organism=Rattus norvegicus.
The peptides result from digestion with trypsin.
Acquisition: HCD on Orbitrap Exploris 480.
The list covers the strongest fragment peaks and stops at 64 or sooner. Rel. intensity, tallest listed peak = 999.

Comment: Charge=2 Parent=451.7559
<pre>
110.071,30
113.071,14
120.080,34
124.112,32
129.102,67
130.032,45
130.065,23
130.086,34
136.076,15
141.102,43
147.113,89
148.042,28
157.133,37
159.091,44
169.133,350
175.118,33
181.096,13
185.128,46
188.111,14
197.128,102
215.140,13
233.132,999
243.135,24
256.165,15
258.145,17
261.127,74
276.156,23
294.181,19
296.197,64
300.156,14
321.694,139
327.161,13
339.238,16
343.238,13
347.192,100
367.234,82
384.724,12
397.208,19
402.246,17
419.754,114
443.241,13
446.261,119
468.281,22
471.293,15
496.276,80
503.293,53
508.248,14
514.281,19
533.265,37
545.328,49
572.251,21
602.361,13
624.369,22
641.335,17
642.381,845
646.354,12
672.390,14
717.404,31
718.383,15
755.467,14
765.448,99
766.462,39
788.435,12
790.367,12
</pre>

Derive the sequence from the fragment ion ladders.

From precursor m/z 451.7559 and charge 2+, the neutral mass comes to 901.497 Da.

Start at 19.018 (water plus a proton) and follow the y series from the C-terminus:
y1 147.113: +128.095 = K
y2 276.156: +129.043 = E
y3 347.192: +71.036 = A
y4 446.261: +99.069 = V
y5 545.328: +99.067 = V
y6 642.381: +97.053 = P
y7 755.467: +113.086 = L/I
Mass difference, last y ion to MH+: 147.04 = M(+15.99)

The spectrum is assigned to M[Oxidation]IPVVAEK, calculated mass 901.494 Da. Caveat: nothing in these steps tells L from I.

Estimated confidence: near certain
What each peak is: 129.10 y1-H2O, 130.09 y1-NH3, 147.11 y1, 197.13 b2-CH4SO, 233.13 a2, 258.15 y2-H2O, 261.13 b2, 276.16 y2, 294.18 b3-CH4SO, 296.20 int(PVV), 300.16 int(VAE), 321.69 y6(2+), 347.19 y3, 367.23 int(PVVA), 419.75 prec-CH4SO(2+), 443.24 prec-NH3(2+), 446.26 y4, 496.28 int(PVVAE), 545.33 y5, 624.37 y6-H2O, 642.38 y6, 755.47 y7